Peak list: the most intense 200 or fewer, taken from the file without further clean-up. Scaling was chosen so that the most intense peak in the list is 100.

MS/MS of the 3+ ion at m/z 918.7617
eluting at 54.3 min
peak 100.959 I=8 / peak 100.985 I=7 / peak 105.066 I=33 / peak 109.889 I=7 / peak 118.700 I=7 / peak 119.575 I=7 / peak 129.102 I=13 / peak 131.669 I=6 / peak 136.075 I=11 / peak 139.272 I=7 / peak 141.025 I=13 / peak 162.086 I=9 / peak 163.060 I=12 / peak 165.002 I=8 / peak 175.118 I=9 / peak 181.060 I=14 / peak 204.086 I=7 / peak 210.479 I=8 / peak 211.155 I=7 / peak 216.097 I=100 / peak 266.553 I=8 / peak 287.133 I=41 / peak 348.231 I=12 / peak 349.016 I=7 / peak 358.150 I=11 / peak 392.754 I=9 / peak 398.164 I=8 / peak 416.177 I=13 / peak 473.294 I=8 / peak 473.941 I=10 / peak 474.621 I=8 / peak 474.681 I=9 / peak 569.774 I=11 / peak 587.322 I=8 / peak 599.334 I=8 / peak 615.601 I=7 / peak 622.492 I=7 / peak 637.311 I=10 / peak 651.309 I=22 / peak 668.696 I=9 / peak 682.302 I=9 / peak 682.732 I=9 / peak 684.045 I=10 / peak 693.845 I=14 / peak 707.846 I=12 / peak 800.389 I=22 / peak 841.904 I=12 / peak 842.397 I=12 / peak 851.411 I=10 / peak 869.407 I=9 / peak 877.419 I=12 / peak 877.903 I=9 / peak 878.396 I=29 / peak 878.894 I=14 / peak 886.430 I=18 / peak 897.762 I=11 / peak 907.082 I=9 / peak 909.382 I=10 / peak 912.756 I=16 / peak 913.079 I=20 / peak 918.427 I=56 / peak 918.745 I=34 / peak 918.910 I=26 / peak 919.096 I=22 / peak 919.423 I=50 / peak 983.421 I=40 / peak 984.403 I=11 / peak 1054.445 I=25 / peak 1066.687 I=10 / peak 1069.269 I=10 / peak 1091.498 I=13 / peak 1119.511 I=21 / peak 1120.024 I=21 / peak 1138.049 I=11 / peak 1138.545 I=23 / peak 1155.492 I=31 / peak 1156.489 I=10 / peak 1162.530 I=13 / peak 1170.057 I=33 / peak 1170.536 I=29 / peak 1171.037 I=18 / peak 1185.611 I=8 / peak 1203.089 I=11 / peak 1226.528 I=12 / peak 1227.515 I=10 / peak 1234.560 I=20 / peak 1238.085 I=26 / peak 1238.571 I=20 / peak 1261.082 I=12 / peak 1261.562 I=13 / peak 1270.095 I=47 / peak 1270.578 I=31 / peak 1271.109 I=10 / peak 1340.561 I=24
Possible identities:
1. SQAETGEIKGHYLNATAGTC[Carbamidomethyl]EEM[Oxidation]LK: 0.90
Modified residues: carbamidomethylation on C20 and oxidation on M23
Chemical formula: C114H184N32O43S2
Calculated monoisotopic mass: 2753.2636 Da
Bond coverage: 11 of 24
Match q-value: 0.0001
Source protein: Ribulose bisphosphate carboxylase large chain (rbcL, P06292)
Residues: 228-252
Organism: Marchantia polymorpha
Measured neutral mass: 2753.263 Da
Explained peaks: 983.421 y8; 1054.445 y9; 1155.492 y10; 1226.528 y11; 1340.561 y12; 1119.511 y20 2+; 1170.057 y21 2+; 1234.560 y22 2+; 1270.095 y23 2+; 216.097 b2; 287.133 b3; 416.177 b4; 1138.545 b11; 569.774 b11 2+; 651.309 b12 2+; 707.846 b13 2+; 800.389 b15 2+; 886.430 b17 2+; 129.102 y1-H2O; 909.382 y7-NH3; 1091.498 y10-CH4SO; 1162.530 y11-CH4SO; 1138.049 y21-CH4SO 2+; 1238.085 y23-CH4SO 2+; 1261.082 y23-H2O 2+; 1261.562 y23-NH3 2+; 398.164 b4-H2O; 841.904 b16-H2O 2+; 877.419 b17-H2O 2+; 877.903 b17-NH3 2+; 912.756 precursor-H2O 3+; 913.079 precursor-NH3 3+; 358.150 int. GHY; 136.075 imm Y; 1156.489 y10 iso1

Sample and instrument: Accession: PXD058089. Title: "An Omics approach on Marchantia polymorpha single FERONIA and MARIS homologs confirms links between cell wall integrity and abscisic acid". Source species: Marchantia polymorpha. Recorded for this sample: run type: fraction series; material: thallus with rhizoids; pooled conditions: Tak-1, Tak-2, Mpfer-1, Mpmri-1; extract: strong cation exchange fractionation; fraction: SCX fraction 8. Peptides were produced with trypsin as the protease. Tandem mass spectra were obtained on Q Exactive Plus by means of HCD fragmentation.